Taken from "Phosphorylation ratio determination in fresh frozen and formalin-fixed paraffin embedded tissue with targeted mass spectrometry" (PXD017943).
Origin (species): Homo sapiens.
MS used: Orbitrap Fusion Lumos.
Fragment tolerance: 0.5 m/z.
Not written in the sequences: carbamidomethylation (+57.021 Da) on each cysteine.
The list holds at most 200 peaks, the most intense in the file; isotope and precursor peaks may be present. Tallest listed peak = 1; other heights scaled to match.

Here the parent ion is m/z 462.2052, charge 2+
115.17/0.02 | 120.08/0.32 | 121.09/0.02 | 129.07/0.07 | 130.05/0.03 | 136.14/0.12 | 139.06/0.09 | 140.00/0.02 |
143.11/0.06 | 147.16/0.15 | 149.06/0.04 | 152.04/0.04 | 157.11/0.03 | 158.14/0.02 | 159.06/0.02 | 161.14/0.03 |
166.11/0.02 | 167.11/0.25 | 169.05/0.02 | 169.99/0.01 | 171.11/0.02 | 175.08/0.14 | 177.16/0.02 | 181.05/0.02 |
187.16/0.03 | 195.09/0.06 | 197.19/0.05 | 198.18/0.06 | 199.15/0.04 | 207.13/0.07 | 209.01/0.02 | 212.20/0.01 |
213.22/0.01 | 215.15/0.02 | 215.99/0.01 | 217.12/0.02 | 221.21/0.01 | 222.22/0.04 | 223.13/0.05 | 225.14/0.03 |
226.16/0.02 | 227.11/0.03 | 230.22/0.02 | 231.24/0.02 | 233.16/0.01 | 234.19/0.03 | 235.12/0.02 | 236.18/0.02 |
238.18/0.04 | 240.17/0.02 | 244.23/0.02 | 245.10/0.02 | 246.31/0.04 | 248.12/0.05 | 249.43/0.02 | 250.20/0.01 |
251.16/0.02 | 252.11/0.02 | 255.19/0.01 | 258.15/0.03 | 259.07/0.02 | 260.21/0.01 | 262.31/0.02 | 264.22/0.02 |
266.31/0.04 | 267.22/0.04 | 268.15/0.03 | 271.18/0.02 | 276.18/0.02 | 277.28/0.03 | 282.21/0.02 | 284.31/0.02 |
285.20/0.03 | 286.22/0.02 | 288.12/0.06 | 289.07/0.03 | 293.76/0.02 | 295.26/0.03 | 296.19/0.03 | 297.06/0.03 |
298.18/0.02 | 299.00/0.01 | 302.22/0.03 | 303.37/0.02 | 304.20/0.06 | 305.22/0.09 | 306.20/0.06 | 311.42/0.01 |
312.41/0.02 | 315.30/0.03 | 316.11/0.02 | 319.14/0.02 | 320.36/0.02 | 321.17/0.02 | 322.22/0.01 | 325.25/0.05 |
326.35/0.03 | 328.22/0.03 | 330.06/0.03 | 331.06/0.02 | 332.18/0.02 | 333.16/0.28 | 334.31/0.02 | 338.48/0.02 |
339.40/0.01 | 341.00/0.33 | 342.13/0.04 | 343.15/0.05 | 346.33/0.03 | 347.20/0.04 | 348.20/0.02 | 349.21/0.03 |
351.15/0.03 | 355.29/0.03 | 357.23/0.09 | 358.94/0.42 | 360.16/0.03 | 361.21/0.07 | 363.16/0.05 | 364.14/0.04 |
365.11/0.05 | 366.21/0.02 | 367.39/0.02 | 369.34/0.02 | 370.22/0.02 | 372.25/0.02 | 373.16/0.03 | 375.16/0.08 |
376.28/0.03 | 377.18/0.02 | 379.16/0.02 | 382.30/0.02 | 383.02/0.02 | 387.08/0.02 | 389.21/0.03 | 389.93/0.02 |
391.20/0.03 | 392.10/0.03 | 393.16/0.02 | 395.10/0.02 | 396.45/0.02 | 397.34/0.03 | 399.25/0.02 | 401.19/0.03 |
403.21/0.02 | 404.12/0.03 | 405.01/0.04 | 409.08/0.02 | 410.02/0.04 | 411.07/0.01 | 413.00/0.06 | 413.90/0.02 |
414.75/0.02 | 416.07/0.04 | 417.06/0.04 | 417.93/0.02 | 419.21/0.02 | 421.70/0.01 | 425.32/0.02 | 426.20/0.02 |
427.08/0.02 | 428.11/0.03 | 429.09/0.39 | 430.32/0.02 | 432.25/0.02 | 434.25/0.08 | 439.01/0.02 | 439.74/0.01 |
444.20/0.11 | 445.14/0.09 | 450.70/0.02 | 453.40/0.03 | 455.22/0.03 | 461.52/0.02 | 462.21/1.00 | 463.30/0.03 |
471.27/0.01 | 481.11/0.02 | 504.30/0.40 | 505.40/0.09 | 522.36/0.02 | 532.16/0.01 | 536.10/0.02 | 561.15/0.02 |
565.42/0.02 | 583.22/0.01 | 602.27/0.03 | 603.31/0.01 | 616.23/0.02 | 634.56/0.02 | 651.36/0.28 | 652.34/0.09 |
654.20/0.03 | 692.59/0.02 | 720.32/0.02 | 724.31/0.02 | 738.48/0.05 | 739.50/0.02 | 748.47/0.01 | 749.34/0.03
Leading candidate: SSFFS(ph)LR
Probability correct: 99%
Other candidates: none
Elemental formula: C39H59N10O14P; Precursor mass error: +0.9 ppm; Matched intensity: 18%; Backbone bonds with an ion: 2 of 6; Source protein: Diacylglycerol kinase gamma (DGKG, P49619); Position in protein: 778-784; Protein's organism: Homo sapiens; Order not fixed by the main ion series: S1-F4, L6-R7
Peak annotations:
- immonium F, 120.08
- a2, 147.16
- b2 or y1, 175.08
- y2, 288.12
- b3-18, 304.20
- y3-98, 357.23
- y3, 455.22
- y4-98, 504.30
- y4-98 13C, 505.40
- y5-98 or b6-98, 651.36
- y6-98, 738.48
- y6-98 13C, 739.50